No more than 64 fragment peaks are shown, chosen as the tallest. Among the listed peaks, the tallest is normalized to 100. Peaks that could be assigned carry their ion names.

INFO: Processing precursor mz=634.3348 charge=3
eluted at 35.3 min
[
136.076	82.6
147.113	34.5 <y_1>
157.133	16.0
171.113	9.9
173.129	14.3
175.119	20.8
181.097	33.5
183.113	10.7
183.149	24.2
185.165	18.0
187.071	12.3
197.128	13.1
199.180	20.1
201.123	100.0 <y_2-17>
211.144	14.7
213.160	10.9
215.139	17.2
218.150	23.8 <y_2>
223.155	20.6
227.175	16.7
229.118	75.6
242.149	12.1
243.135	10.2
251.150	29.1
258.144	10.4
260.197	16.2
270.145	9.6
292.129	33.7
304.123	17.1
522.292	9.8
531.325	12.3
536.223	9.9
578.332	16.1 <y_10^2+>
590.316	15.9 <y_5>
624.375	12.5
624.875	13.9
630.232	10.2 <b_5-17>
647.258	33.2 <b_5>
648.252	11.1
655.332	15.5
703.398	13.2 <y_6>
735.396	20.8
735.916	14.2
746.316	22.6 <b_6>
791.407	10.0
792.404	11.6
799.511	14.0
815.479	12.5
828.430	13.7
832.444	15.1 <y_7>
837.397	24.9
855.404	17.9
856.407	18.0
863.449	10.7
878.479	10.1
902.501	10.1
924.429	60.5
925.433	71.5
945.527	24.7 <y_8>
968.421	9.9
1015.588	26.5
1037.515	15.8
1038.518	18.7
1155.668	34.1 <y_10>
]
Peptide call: C(+57.02)PFNQVPILEIKEDAK
Match confidence: 99%
Chemical formula: C85H137N21O26S; Calculated monoisotopic mass: 1899.9764 Da; Precursor error: +3.2 ppm; Share of listed intensity explained: 25%; Bonds covered: 8 of 15; Order not fixed by the main ion series: C1-Q5, P7-I8, K12-D14

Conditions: organism=Pocillopora acuta. Conditions of this sample: material: whole larvae (pool of 10); time: stage 4 settler. Enzyme used for proteolysis: trypsin. The measurements used Q Exactive HF as the mass spectrometer and HCD for fragmentation.